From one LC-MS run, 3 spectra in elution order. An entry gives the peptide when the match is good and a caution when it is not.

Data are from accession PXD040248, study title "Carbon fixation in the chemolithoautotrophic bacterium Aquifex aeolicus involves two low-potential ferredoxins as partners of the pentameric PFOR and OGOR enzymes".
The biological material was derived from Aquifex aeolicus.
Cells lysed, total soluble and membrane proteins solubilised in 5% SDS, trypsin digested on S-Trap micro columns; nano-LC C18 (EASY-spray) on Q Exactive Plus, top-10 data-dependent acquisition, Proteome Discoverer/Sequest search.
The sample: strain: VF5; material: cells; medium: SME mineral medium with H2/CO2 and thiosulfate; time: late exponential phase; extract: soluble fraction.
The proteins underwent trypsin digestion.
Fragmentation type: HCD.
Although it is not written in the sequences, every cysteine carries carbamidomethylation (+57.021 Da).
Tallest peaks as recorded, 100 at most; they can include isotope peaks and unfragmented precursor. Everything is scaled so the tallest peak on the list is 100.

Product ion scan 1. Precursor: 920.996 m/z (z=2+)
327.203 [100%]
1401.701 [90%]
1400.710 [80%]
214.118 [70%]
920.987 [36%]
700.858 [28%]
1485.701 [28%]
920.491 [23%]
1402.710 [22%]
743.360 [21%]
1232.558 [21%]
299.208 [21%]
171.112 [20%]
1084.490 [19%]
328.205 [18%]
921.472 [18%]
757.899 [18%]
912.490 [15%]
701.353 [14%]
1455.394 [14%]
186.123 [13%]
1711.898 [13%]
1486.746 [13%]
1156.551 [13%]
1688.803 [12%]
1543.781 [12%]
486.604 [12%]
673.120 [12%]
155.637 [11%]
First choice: NVLIPEKEGEWDIAVK with an M+1 precursor (confidence 0.60)
Fragment matches:
- y12+, 1400.710
- y12++, 700.858
- b2+ +NV, 214.118
- b3+ +L, 327.203
- a2+, 186.123
- a3+, 299.208
- precursor++, 920.491
- AV internal, 171.112
- b3+ 13C, 328.205
- y12++ 13C, 701.353
- precursor++ 13C, 920.987

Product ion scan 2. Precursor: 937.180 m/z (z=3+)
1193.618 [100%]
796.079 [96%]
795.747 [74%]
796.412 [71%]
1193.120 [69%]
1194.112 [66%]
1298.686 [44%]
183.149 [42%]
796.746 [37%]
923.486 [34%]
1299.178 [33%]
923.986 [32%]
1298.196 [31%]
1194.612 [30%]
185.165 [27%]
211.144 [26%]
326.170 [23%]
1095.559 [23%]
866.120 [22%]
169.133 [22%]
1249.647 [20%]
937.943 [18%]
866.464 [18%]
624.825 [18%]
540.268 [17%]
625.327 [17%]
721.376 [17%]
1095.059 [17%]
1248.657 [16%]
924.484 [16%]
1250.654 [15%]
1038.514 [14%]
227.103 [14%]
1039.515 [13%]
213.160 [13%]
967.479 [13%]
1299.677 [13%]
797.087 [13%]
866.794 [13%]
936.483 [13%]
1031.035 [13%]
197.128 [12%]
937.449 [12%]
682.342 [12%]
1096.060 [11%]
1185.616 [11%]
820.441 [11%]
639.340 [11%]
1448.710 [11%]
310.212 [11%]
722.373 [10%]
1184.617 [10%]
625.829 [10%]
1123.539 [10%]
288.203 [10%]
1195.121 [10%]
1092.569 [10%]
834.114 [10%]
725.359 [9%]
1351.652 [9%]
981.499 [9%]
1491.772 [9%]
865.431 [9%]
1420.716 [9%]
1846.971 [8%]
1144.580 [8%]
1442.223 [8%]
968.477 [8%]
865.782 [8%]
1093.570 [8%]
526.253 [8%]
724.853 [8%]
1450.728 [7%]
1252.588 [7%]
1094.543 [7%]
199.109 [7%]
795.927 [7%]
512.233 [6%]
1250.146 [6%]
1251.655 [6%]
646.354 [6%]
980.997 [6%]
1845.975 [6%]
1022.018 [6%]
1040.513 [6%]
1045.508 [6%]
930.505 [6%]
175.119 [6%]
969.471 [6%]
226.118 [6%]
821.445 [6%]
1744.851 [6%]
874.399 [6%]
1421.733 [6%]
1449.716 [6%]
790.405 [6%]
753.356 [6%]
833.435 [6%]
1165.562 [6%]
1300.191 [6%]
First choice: VIPLPVEVDPEKAEAKYENGVLEIR with an M+2 precursor (confidence 0.99)
Cleavages seen: 13 of 24
Residues the ladder does not order: V1-I2, E7-V8, P10-K12, A15-K16, Y17-E23
Fragment matches:
- y1+ +R, 175.119
- y2+ +I, 288.203
- y9+, 1092.569
- y11++ +AK, 646.354
- y12+ +E, 1420.716
- y13+ +A, 1491.772
- y16+ +PEK, 1845.975
- y16++, 923.486
- y17++ +D, 980.997
- y19++ +EV, 1095.059
- y20++ +V, 1144.580
- y21++ +P, 1193.120
- y22++ +L, 1249.647
- y23++ +P, 1298.196
- b2+ +VI, 213.160
- b3+ +P, 310.212
- y18-NH3++, 1022.018
- y21-NH3++, 1184.617
- a2+, 185.165
- precursor-H2O+++, 930.505
- PVE internal, 326.170
- PVEVD internal, 540.268
- y16++ 13C, 923.986
- y16++ 13C2, 924.484
- y17++ 13C, 981.499
- y9+ 13C, 1093.570
- y19++ 13C, 1095.559
- y19++ 13C2, 1096.060
- y21++ 13C, 1193.618
- y21++ 13C2, 1194.112
- y21++ 13C3, 1194.612
- y22++ 13C, 1250.146
- y22++ 13C2, 1250.654
- y16+ 13C, 1846.971

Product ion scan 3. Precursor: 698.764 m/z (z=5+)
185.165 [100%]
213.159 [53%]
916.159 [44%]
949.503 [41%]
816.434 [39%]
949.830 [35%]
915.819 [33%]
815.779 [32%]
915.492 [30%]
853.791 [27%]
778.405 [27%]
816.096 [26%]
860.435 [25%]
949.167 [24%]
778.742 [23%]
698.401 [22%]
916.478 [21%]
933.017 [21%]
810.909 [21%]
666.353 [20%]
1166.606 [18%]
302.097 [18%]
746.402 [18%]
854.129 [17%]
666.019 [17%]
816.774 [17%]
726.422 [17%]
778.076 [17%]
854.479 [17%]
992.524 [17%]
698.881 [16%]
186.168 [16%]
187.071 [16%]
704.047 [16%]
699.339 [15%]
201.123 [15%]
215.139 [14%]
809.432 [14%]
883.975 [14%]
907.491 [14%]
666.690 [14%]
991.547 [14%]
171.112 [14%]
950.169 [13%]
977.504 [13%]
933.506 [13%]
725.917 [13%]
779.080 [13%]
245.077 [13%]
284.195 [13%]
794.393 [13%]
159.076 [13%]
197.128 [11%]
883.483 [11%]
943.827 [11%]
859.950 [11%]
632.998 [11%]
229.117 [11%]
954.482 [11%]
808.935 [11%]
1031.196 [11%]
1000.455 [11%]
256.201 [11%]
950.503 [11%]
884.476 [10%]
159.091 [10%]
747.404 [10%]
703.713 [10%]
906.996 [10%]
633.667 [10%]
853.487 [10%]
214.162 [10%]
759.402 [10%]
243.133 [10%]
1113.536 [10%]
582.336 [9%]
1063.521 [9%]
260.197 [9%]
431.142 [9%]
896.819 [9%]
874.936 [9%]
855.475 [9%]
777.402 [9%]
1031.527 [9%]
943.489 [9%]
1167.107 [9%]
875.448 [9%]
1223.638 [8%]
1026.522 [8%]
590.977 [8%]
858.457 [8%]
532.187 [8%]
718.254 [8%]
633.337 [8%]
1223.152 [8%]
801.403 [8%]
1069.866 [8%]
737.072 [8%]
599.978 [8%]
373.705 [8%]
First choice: IVADDETGEILGCHIVGPHAGELIHQVVHMIK with an M+2 precursor (confidence 0.90)
Cleavages seen: 13 of 31
Residues the ladder does not order: I1-V2, D4-E6, G8-I10, G12-I15, G17-I24, V28-M30, I31-K32
Fragment matches:
- y2+ +IK, 260.197
- y6+, 726.422
- y7+ +Q, 854.479
- y8+ +H, 991.547
- y16++, 883.483
- y17++ +V, 933.017
- y21++, 1166.606
- y21+++, 778.076
- y22++ +L, 1223.152
- y22+++, 815.779
- y25+++ +GEI, 915.492
- y26+++ +T, 949.167
- b2+ +IV, 213.159
- b3+ +A, 284.195
- b27+++, 954.482
- a2+, 185.165
- a3+, 256.201
- ADD internal, 302.097
- ADDE internal, 431.142
- a2+ 13C, 186.168
- b2+ 13C, 214.162
- y21+++ 13C, 778.405
- y21+++ 13C2, 778.742
- y21+++ 13C3, 779.080
- y7+ 13C, 855.475
- y25+++ 13C, 915.819
- y25+++ 13C2, 916.159
- y26+++ 13C, 949.503
- y26+++ 13C2, 949.830
- y26+++ 13C3, 950.169
- y21++ 13C, 1167.107